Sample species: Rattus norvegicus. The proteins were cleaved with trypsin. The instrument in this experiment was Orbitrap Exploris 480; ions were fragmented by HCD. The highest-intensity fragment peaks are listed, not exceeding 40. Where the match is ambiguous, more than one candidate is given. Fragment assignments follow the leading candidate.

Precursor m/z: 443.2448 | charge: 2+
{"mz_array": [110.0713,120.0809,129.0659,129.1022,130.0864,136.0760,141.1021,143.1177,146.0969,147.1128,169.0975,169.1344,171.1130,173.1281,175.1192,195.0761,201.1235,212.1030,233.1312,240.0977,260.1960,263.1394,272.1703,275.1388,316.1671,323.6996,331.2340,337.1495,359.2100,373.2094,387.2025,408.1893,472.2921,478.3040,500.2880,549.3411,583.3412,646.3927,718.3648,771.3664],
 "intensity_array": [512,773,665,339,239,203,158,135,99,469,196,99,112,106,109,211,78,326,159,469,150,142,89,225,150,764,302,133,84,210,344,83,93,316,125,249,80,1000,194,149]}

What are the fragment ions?
147.11 y1 +K; 260.20 y2 +L; 331.23 y3 +A; 478.30 y4 +F; 549.34 y5 +A; 646.39 y6 +P; 323.70 y6++; 240.10 b2 +(pyro)-QQ; 337.15 b3 +P; 408.19 b4 +A; 129.10 y1-H2O; 130.09 y1-NH3; 212.10 a2; 141.10 int(PA-CO); 169.10 int(PA); 316.17 int(PAF); 387.20 int(PAFA); 500.29 int(PAFAL); 120.08 imm F

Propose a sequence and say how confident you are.
(pyro)-QQPAFALK
Estimated probability: 0.99

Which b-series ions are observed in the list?
b2, b3 and b4.

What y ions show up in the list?
y1, y2, y3, y4, y5 and y6.